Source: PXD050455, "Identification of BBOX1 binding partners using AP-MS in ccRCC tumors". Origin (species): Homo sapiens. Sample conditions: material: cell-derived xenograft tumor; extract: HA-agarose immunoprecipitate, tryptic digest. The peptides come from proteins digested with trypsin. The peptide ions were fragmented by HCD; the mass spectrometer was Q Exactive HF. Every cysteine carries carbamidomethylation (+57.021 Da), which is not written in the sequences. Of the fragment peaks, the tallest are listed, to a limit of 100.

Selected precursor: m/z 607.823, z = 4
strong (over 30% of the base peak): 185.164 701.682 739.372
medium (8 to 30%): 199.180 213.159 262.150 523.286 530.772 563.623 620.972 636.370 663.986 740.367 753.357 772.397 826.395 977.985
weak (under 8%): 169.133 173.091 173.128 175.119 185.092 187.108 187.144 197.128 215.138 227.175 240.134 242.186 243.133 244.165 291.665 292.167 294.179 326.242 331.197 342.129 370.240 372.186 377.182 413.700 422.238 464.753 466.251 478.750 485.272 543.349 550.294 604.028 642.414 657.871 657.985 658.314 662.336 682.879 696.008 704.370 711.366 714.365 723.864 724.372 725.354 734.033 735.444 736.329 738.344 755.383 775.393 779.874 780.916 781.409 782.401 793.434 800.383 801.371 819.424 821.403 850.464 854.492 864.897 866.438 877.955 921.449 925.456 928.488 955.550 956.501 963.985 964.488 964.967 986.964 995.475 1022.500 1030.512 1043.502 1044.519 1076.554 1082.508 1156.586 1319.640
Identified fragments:
175.119 → y1
262.150 → y2
775.393 → y7
466.251 → y8(2+)
530.772 → y9(2+)
723.864 → y12(2+)
563.623 → y14(3+)
620.972 → y16(3+)
995.475 → y17(2+)
663.986 → y17(3+)
701.682 → y18(3+)
739.372 → y19(3+)
772.397 → y20(3+)
213.159 → b2
326.242 → b3
1043.502 → y9-NH3
779.874 → y13-NH3(2+)
986.964 → y17-NH3(2+)
185.164 → a2
199.180 → int II-CO
215.138 → int IE-CO
227.175 → int II
243.133 → int IE
724.372 → y12(2+) isotope
Best hit: LVIIEGDLERTEERAELAESR
Reliability: confident
Runners-up: none found
Modified residues: none | Matched intensity: 58% | Cleavages seen: 12 of 20 | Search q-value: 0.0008 | Precursor neutral mass: 2427.263 Da | Residues the ladder does not order: G6-D7, L8-E9, R10-E12, A15-E19